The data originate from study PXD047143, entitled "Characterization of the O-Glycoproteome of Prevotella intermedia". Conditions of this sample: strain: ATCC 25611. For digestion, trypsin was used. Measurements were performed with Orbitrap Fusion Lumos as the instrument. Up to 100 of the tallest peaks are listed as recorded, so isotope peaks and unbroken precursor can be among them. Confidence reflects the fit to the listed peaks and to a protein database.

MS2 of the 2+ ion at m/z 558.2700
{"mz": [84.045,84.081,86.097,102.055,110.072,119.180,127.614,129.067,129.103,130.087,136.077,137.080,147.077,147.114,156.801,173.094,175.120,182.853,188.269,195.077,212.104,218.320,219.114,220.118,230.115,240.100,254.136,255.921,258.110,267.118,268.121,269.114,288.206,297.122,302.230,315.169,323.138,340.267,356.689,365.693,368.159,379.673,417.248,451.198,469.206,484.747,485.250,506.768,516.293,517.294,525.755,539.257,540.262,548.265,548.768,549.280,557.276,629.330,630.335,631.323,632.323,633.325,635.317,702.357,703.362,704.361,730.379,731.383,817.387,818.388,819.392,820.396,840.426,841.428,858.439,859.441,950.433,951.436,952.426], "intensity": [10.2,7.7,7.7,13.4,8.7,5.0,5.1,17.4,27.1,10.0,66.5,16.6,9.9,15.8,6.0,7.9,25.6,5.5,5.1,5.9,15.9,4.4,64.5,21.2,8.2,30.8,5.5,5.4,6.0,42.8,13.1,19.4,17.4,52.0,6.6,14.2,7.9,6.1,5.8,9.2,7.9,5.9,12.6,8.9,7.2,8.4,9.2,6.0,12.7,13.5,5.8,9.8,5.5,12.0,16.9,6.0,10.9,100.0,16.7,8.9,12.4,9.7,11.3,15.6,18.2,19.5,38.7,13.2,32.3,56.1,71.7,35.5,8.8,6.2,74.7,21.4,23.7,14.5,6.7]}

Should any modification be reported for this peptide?
The answer is no.

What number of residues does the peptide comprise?
Residues: 10.

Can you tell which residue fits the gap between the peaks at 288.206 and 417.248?
Observed difference: 129.042. Matching residue: glutamate (E). Residue mass: 129.043.

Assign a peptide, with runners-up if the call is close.
  EQGATPDEIR, confident, 99%

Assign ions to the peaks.
175.120  y1
288.206  y2
417.248  y3
629.330  y5
315.169  y5 2+
730.379  y6
365.693  y6 2+
858.439  y8
258.110  b2
356.689  y6-H2O 2+
840.426  y8-H2O
484.747  y9-H2O 2+
240.100  b2-H2O
297.122  b3-H2O
368.159  b4-H2O
469.206  b5-H2O
102.055  a1
230.115  a2
84.045  E-H2O immonium
86.097  L/I immonium
485.250  y9-H2O 2+ 13C
630.335  y5 13C
731.383  y6 13C
841.428  y8-H2O 13C
859.441  y8 13C

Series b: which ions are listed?
b2.